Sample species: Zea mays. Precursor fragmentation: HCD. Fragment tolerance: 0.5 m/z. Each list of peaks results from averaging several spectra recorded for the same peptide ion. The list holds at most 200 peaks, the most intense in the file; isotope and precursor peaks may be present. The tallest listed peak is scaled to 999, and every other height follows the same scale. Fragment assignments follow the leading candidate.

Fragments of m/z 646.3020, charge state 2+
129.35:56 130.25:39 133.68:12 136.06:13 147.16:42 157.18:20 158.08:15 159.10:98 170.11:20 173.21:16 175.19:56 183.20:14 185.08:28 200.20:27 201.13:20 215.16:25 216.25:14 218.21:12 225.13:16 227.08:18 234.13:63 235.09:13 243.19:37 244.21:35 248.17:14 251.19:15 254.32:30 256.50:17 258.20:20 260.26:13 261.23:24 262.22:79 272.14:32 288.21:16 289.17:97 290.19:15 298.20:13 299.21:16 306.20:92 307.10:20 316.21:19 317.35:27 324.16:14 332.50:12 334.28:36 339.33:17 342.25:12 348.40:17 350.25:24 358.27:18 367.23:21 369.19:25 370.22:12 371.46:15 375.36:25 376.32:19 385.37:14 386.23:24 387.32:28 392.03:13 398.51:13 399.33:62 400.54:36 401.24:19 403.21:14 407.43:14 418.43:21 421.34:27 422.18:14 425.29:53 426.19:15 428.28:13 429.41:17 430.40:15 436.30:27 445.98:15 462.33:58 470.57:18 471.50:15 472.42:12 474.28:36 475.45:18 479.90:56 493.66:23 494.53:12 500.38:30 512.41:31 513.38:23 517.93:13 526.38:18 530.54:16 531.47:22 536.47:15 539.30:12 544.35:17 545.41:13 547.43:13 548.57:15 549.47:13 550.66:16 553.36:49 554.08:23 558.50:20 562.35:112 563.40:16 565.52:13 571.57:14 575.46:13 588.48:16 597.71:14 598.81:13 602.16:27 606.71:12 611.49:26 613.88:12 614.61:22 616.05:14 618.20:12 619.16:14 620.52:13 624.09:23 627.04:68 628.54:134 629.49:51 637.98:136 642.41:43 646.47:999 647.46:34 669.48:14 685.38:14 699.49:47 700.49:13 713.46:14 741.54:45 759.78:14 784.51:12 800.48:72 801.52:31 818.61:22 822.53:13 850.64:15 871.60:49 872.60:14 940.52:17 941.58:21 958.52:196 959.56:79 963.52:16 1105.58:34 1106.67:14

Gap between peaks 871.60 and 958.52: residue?
Gap 86.92: serine (S), residue mass 87.03.

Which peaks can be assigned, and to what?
[(175.19, "y1 +R"), (262.22, "y2 +S"), (425.29, "y3 +Y"), (562.35, "y4 +H"), (699.49, "y5 +H"), (350.25, "y5++"), (800.48, "y6 +T"), (871.60, "y7 +A"), (436.30, "y7++"), (958.52, "y8 +S"), (479.90, "y8++"), (1105.58, "y9 +F"), (553.36, "y9++"), (334.28, "b2 +WF"), (421.34, "b3 +S"), (157.18, "y1-H2O"), (940.52, "y8-H2O"), (316.21, "b2-H2O"), (403.21, "b3-H2O"), (474.28, "b4-H2O"), (306.20, "a2"), (136.06, "Y immonium"), (426.19, "y3 M+1"), (563.40, "y4 M+1"), (700.49, "y5 M+1"), (801.52, "y6 M+1"), (872.60, "y7 M+1"), (959.56, "y8 M+1"), (1106.67, "y9 M+1")]

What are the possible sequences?
WFSATHHYSR
Estimated confidence: 0.99